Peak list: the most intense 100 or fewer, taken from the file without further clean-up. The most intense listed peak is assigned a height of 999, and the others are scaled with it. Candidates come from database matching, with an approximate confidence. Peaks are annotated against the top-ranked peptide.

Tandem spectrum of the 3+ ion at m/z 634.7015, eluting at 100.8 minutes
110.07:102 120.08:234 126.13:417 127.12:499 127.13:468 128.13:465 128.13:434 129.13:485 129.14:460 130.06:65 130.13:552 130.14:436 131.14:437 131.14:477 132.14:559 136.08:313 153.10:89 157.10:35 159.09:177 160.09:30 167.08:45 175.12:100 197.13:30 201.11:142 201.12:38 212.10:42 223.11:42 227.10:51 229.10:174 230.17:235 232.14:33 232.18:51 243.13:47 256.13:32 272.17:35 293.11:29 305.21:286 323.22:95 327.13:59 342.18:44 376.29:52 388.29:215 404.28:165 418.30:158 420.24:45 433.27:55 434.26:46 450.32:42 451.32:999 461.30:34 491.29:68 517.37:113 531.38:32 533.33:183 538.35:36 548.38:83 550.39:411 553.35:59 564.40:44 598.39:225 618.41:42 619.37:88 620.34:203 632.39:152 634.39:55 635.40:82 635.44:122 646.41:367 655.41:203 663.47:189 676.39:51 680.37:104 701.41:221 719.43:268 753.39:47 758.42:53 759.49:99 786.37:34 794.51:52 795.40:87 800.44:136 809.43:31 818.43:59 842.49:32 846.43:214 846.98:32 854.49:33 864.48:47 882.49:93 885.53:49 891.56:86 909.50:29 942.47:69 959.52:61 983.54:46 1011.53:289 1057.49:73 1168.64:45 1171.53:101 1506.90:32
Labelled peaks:
- 451.32: y(1)
- 132.14: reporter
- 130.13: reporter
- 127.12: reporter
- 129.13: reporter
- 131.14: reporter
- 127.13: reporter
- 128.13: reporter
- 129.14: reporter
- 131.14: reporter
- 130.14: reporter
- 128.13: reporter
- 126.13: reporter
- 550.39: y(2)
- 136.08: Imm-Y
- 1011.53: b(6)
- 305.21: tag ion
- 719.43: b(4)
- 701.41: b(4)-H2O
- 663.47: y(3)
- 533.33: b(2)
- 418.30: b(1)
- 632.39: b(3)
- 882.49: b(5)
- 891.56: y(5)
- 794.51: y(4)
- 864.48: b(5)-H2O
- 983.54: a(6)
- 342.18: PMI internal
- 854.49: a(5)
Peptide matches:
1. [TMTpro]-LDVSYEPMIVK[TMTpro]: almost certain, 99%
Error: -0.1 ppm; Share of listed intensity explained: 62%; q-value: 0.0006; Protein: E3 ubiquitin-protein ligase MYCBP2 (Mycbp2, Q7TPH6); Protein's organism: Mus musculus; Neutral mass: 1901.083 Da; Residues whose order the peaks leave open: none
Apparently also in the isolation window: [TMTpro]-VLELEGEK[TMTpro]GEWGFK[TMTpro] (4+, m/z 634.12): b(2) 517.37, y(2) 598.39, b(3) 646.41, y(3) 655.41, b(4) 759.49, b(8) 1506.90

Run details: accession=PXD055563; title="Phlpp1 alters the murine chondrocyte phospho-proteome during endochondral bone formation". Biological source: Mus musculus. Conditions of this sample: material: chondrocytes; extract: total protein (unenriched); fraction: 08. For digestion, trypsin was used. Instrument: Orbitrap Fusion Lumos.